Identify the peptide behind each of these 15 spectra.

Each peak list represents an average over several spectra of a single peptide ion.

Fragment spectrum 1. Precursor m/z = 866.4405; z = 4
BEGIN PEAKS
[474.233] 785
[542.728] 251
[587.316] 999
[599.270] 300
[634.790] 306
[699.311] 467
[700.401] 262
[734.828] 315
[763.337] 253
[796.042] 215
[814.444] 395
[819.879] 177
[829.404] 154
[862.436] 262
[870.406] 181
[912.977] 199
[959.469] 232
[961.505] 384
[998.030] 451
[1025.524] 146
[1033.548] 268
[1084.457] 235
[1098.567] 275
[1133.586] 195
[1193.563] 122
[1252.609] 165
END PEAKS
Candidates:
1. YIDHGSPADQLAEAGLTPSHIAASVFNILGQNR: 90%
Assignments:
474.233  y4
542.728  b10++
587.316  y5
599.270  b11++
634.790  b12++
699.311  b13++
700.401  y6
734.828  b14++
763.337  b15++
814.444  y7
819.879  b16++
870.406  b17++
912.977  y17++
959.469  b28+++
961.505  y8
998.030  y19++
1033.548  y20++
1084.457  b10
1133.586  y22++
1193.563  b24-NH3++

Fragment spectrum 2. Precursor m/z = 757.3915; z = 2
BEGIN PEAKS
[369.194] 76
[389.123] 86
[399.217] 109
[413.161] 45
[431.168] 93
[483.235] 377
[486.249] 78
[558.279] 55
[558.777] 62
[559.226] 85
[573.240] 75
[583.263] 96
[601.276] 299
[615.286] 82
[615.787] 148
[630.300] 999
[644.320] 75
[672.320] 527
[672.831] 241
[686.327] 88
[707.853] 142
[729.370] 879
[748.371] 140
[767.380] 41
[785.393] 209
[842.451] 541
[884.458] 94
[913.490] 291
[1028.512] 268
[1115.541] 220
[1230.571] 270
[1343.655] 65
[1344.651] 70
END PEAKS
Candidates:
1. VALDSDALVFGGHGR: 99%
Assignments:
369.194  y3
389.123  int. DSDA
399.217  b4
431.168  int. LDSD
483.235  y5
486.249  b5
558.279  y11++
558.777  y11++ iso1
583.263  b6-H2O
601.276  b6
615.787  y12++
630.300  y6
644.320  a7
672.320  b7
707.853  y14++
729.370  y7
748.371  prec-H2O++
767.380  b8-H2O
785.393  b8
842.451  y8
884.458  b9
913.490  y9
1028.512  y10
1115.541  y11
1230.571  y12
1343.655  y13
1344.651  y13 iso1

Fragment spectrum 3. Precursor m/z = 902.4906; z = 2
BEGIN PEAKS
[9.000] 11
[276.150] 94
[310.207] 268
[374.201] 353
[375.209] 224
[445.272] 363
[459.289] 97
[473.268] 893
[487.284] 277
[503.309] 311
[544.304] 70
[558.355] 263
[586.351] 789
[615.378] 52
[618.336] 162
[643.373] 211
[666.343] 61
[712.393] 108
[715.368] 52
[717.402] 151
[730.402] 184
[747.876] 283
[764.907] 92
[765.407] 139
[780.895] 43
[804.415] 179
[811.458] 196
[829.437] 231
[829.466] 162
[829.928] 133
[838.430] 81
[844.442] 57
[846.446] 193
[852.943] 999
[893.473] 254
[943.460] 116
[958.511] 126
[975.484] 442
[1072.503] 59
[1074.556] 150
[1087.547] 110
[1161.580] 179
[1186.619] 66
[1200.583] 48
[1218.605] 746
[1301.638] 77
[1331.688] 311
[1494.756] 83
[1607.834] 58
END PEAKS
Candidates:
1. VPLYIGSVEEVDKVEK: 99%
Assignments:
276.150  y2
310.207  b3
374.201  int. PLY
445.272  a4
473.268  b4
487.284  int. PLYI
503.309  y4
544.304  int. PLYIG
558.355  a5
586.351  b5
615.378  a6
618.336  y5
643.373  b6
666.343  y12++
712.393  b7-H2O
715.368  b13++
717.402  y6
730.402  b7
747.876  y13++
764.907  b14++
765.407  b14++ iso1
804.415  y14++
811.458  b8-H2O
829.437  b15++
829.466  b8
829.928  b15++ iso1
844.442  y15-NH3++
846.446  y7
852.943  y15++
893.473  prec-H2O++
958.511  b9
975.484  y8
1074.556  y9
1087.547  b10
1161.580  y10
1186.619  b11
1200.583  y11-H2O
1218.605  y11
1301.638  b12
1331.688  y12
1494.756  y13
1607.834  y14

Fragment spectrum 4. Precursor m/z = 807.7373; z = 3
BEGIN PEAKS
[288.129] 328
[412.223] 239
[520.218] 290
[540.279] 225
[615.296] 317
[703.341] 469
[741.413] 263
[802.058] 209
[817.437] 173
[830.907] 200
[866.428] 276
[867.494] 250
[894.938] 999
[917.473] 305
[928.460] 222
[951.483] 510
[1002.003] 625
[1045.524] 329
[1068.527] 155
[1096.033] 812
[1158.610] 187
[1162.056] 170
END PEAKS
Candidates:
1. VMGMTIGAMLEEIQTLYQQHK: 99%
Assignments:
288.129  b3
412.223  y3
520.218  b5
540.279  y4
615.296  b6-H2O
703.341  y5
802.058  prec-NH3+++
830.907  y13++
866.428  y14++
894.938  y15++
917.473  y7
951.483  y16++
1002.003  y17++
1045.524  y8
1096.033  y19++
1158.610  y9

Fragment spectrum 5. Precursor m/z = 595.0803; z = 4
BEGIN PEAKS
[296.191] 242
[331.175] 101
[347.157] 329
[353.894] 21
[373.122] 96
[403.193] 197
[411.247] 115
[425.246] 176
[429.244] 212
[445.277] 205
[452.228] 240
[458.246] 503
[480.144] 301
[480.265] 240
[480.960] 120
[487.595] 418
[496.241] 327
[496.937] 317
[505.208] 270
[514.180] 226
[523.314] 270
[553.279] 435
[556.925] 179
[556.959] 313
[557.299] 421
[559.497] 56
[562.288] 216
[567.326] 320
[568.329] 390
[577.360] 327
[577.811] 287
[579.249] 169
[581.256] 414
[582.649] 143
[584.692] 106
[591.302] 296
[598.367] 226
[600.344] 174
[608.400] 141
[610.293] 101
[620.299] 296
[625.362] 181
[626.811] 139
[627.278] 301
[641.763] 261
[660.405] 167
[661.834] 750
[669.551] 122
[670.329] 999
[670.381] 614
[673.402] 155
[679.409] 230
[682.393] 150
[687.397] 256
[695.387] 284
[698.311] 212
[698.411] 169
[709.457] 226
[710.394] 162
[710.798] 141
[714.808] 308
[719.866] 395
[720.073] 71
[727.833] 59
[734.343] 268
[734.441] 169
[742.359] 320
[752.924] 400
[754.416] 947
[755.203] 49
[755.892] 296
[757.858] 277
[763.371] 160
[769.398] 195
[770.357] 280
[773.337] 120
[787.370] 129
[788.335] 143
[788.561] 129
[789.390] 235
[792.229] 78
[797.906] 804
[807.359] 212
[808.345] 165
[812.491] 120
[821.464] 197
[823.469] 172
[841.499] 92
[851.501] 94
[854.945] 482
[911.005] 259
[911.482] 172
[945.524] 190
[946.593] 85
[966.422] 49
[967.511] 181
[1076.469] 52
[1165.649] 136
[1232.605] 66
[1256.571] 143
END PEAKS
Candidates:
1. VVMVQILGVVSFC(cam)HLQGVVHR: 99%
Assignments:
411.247  y3
429.244  b4
553.279  y9++
557.299  b5
567.326  y5
626.811  y10++
670.329  y11++
670.381  b6
695.387  y6
719.866  y12++
769.398  y13++
789.390  y14-NH3++
797.906  y14++
823.469  b8-NH3
911.005  y16++
945.524  y8

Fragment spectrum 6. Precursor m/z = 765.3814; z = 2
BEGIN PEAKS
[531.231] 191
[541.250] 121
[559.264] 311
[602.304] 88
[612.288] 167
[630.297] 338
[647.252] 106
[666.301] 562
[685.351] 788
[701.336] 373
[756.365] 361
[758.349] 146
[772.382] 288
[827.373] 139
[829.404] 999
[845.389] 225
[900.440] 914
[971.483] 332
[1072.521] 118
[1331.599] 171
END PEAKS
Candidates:
1. VVSGDTAAGSPANAQGK: 90%
Assignments:
541.250  b6-H2O
559.264  b6
602.304  a7
612.288  b7-H2O
630.297  b7
666.301  y15++
685.351  y7
701.336  b8
756.365  prec-H2O++
758.349  b9
772.382  y8
827.373  b10-H2O
829.404  y9
845.389  b10
900.440  y10
971.483  y11
1072.521  y12
1331.599  y15

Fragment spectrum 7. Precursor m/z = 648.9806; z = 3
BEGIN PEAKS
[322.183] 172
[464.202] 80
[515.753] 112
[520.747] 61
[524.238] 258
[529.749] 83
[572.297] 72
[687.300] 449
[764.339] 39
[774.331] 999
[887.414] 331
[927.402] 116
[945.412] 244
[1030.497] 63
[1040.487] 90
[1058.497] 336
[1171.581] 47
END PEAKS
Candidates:
1. YGLIHGC(cam)GSLLSYSDFR: 90%
Assignments:
322.183  y2
464.202  b9-H2O++
520.747  b10-H2O++
524.238  y4
529.749  b10++
687.300  y5
774.331  y6
887.414  y7
927.402  b9-H2O
945.412  b9
1030.497  a10
1040.487  b10-H2O
1058.497  b10
1171.581  b11

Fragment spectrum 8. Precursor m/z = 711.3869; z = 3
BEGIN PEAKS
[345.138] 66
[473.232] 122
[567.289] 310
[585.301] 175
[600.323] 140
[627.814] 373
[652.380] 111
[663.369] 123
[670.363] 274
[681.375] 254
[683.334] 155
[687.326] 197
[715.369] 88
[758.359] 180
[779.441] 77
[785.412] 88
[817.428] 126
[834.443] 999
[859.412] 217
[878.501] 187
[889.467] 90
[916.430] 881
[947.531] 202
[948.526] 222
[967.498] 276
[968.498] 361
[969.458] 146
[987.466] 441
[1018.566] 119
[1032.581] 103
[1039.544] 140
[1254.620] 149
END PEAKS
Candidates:
1. VVPPLVC(cam)IPGIAGTADVYYK: 90%
Assignments:
345.138  int. GTAD
473.232  y3
567.289  int. PPLVC(cam)
627.814  y12++
687.326  y5
758.359  y6
859.412  y7
878.501  b8
916.430  y8
967.498  y18++
969.458  y9-H2O
987.466  y9
1032.581  b10
1254.620  y12

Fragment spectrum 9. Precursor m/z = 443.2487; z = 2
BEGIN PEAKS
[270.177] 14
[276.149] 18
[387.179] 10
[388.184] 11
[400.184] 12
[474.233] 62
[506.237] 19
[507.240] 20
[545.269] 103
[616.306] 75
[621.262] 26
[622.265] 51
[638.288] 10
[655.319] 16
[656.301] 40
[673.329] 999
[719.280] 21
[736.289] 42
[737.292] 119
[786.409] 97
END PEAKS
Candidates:
1. VIGAAGNQR: 99%
Assignments:
270.177  b3
400.184  y3-NH3
474.233  y4
545.269  y5
616.306  y6
656.301  y7-NH3
673.329  y7
786.409  y8

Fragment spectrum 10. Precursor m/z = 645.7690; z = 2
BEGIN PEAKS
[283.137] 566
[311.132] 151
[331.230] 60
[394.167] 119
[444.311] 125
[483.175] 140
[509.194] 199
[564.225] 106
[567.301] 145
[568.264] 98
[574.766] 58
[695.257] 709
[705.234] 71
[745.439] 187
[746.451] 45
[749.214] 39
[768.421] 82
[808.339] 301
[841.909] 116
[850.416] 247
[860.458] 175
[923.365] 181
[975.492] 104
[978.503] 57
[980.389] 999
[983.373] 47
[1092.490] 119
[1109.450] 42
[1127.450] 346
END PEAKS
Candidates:
1. YFGDLGEDC(cam)SK: 99%
Assignments:
283.137  a2
311.132  b2
394.167  y3
483.175  b4
509.194  y4
564.225  y10++
695.257  y6
808.339  y7
923.365  y8
980.389  y9
1109.450  y10-H2O
1127.450  y10

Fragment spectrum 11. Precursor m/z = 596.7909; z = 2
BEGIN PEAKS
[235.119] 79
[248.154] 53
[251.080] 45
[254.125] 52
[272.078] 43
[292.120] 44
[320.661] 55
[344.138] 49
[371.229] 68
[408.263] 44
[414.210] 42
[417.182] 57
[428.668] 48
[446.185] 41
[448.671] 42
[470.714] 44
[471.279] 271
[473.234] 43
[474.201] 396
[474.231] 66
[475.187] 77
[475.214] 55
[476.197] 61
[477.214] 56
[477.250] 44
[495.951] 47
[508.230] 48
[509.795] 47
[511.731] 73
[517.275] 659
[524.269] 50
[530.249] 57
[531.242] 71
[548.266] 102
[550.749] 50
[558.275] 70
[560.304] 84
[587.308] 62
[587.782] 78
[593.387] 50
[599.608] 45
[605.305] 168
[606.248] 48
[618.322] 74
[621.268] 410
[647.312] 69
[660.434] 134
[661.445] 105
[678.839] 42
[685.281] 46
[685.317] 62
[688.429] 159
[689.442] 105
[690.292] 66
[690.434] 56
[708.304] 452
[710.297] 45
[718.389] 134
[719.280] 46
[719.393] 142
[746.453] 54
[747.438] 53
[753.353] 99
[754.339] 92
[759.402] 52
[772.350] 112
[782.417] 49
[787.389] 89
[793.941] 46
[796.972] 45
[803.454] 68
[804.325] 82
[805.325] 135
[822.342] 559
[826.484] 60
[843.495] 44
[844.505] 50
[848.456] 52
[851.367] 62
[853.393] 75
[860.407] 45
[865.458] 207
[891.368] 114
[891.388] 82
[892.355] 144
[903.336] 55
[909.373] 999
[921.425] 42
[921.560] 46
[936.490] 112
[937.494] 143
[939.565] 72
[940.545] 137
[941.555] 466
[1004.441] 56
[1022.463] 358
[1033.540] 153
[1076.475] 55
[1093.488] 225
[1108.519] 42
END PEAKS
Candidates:
1. VALSNSFGFGGH: 99%
Assignments:
292.120  int. SFG
371.229  b4
417.182  y4
446.185  y9-H2O++
474.201  y5
511.731  y10++
587.782  prec-H2O++
621.268  y6
690.292  y7-H2O
708.304  y7
804.325  y8-H2O
805.325  y8-NH3
822.342  y8
891.368  y9-H2O
892.355  y9-NH3
909.373  y9
1004.441  y10-H2O
1022.463  y10
1076.475  y11-NH3
1093.488  y11

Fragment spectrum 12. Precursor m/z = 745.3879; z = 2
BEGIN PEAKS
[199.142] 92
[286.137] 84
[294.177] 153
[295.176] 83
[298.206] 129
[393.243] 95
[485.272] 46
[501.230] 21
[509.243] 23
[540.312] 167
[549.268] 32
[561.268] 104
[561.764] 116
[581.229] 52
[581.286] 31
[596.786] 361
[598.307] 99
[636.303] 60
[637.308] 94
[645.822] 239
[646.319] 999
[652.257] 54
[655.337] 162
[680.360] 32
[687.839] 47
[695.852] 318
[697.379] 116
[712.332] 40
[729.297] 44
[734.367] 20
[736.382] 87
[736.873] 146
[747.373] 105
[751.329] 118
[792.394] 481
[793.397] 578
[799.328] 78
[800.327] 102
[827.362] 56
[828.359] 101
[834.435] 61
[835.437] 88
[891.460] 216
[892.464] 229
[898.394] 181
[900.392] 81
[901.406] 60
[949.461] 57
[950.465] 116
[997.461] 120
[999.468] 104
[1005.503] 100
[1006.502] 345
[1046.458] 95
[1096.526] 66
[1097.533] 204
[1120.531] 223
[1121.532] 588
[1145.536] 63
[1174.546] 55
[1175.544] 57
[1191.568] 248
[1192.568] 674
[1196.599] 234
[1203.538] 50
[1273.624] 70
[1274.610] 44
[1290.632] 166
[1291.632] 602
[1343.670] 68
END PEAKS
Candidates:
1. VVVADN(deam)VHDFVFK: 99%
Assignments:
199.142  b2
286.137  int. VAD
294.177  y2
298.206  b3
393.243  y3
509.243  int. DFVF
540.312  y4
549.268  b10++
561.268  y9++
561.764  y9++ iso1
581.286  b6-H2O
596.786  y10++
637.308  y11-H2O++
646.319  y11++
655.337  y5
680.360  b7-H2O
695.852  y12++
736.382  prec-H2O++
736.873  prec-NH3++
792.394  y6
835.437  b8
891.460  y7
892.464  y7 iso1
950.465  b9
1006.502  y8
1097.533  b10
1121.532  y9
1174.546  y10-H2O
1175.544  y10-NH3
1192.568  y10
1196.599  b11
1273.624  y11-H2O
1274.610  y11-NH3
1291.632  y11
1343.670  b12

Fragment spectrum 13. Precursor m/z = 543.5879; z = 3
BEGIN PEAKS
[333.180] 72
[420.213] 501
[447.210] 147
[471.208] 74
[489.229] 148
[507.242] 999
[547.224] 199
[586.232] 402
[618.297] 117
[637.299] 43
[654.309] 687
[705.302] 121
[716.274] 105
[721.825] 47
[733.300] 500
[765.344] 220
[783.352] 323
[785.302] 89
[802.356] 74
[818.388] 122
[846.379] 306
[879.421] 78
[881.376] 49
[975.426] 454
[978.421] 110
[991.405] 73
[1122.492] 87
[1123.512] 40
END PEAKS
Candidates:
1. WFHDFLEFSSTGR: 99%
Assignments:
333.180  y3
420.213  y4
471.208  b3
489.229  y5-H2O
507.242  y5
547.224  int. FHDF
586.232  b4
654.309  y6
705.302  a5
721.825  y12++
733.300  b5
765.344  y7-H2O
783.352  y7
818.388  a6
846.379  b6
879.421  y8-NH3
975.426  b7
1122.492  b8
1123.512  b8 iso1

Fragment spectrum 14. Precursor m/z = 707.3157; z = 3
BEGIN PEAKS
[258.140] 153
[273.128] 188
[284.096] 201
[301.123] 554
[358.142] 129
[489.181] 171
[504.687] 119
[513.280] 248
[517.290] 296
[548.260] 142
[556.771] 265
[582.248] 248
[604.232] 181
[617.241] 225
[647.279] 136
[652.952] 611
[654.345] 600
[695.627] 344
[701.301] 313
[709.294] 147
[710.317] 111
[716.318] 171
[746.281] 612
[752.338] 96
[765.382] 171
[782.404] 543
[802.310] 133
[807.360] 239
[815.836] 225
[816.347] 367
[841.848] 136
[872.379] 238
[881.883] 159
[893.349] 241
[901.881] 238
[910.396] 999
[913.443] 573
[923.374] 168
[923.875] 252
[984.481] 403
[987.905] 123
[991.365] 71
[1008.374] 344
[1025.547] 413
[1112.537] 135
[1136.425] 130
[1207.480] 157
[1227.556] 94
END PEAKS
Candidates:
1. YHGMQEFDQAMQHLEQK: 99%
Assignments:
258.140  y2-NH3
273.128  a2
301.123  b2
358.142  b3
489.181  b4
504.687  b8++
517.290  y4
548.260  y9-NH3++
556.771  y9++
604.232  b10++
617.241  b5
652.952  y16+++
654.345  y5
701.301  prec-H2O+++
746.281  b6
752.338  y12++
765.382  y6-NH3
782.404  y6
802.310  b13++
807.360  y13-H2O++
881.883  y14++
893.349  b7
901.881  y15-NH3++
910.396  y15++
913.443  y7
923.374  b15++
923.875  b15++ iso1
984.481  y8
1008.374  b8
1112.537  y9
1136.425  b9
1207.480  b10
1227.556  y10

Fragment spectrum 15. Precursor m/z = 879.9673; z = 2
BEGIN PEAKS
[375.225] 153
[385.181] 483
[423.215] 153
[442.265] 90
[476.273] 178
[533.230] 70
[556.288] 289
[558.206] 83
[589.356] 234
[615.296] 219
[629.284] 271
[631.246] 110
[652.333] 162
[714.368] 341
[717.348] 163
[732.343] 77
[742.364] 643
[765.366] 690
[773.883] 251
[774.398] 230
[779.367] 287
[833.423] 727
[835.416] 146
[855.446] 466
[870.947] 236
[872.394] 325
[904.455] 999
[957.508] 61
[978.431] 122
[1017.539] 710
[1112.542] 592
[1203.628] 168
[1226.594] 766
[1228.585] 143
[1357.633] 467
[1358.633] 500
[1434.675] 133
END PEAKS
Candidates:
1. VIIDDWLADELTSLR: 99%
Assignments:
375.225  y3
476.273  y4
556.288  b5
589.356  y5
714.368  a6
742.364  b6
765.366  y13-NH3++
773.883  y13++
774.398  y13++ iso1
833.423  y7
855.446  b7
870.947  prec-H2O++
904.455  y8
1017.539  y9
1203.628  y10

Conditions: organism=Zea mays. Fragmented using CID.